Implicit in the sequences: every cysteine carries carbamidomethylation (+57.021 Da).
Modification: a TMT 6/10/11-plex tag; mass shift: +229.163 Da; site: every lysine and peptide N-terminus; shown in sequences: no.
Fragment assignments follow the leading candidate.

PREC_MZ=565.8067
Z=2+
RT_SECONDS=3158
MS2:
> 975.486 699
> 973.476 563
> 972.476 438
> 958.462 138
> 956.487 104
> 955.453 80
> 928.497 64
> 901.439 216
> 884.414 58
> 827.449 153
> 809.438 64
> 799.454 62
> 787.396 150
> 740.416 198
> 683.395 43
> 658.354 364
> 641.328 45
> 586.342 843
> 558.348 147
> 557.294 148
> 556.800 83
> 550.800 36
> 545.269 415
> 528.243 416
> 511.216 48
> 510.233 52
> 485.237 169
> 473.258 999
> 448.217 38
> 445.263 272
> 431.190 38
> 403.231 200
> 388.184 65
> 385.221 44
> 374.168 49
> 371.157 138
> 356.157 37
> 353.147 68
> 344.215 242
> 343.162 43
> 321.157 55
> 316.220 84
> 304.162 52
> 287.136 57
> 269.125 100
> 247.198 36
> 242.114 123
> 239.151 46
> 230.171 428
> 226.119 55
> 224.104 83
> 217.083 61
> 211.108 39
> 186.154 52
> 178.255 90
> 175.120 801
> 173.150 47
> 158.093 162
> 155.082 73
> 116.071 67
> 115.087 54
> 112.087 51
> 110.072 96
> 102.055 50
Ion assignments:
ion	m/z
y1+	175.120
y2+	304.162
y4+	448.217
y5+	545.269
y6+	658.354
y7+	787.396
b1+	344.215
b2+	473.258
b3+	586.342
b4+	683.395
b5+	740.416
b6+	827.449
b7+	956.487
y1-NH3+	158.093
y2-NH3+	287.136
y3-NH3+	374.168
y4-NH3+	431.190
y5-NH3+	528.243
y6-NH3+	641.328
b6-H2O+	809.438
a1+	316.220
a2+	445.263
a3+	558.348
a6+	799.454
a7+	928.497
precursor-H2O++	556.800
precursor-NH3++	557.294
PG internal	155.082
SE internal	217.083
PGS-H2O internal	224.104
PGS internal	242.114
PGSE internal	371.157
imm(E)	102.055
imm(R-NH3)	112.087
intact tag	230.171
Top candidate: NQ(+0.98)LPGSER
Certainty: 0.99
Elemental formula: C44[13C]4H80N13[15N]O17 | Mass error: +5.1 ppm | Intensity explained: 66% | Bond coverage: 7 of 7 | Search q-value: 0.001 | Species: Desulfitobacterium hafniense | Neutral mass: 1129.599 Da | Stretches of unproven order: none

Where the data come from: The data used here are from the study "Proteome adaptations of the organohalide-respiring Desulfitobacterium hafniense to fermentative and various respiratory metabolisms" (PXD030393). The sample under study is from Desulfitobacterium hafniense DCB-2. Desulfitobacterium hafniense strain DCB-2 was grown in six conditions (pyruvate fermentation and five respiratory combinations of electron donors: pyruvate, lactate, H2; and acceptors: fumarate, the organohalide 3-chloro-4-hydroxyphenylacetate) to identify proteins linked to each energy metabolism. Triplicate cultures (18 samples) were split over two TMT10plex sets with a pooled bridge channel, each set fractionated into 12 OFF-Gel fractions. Experimental condition: strain: DCB-2; material: cells; extract: OFF-Gel peptide fraction; fraction: 02. Proteins were subjected to digestion with trypsin. Fragmentation was carried out by HCD, with Orbitrap Fusion Lumos as the instrument.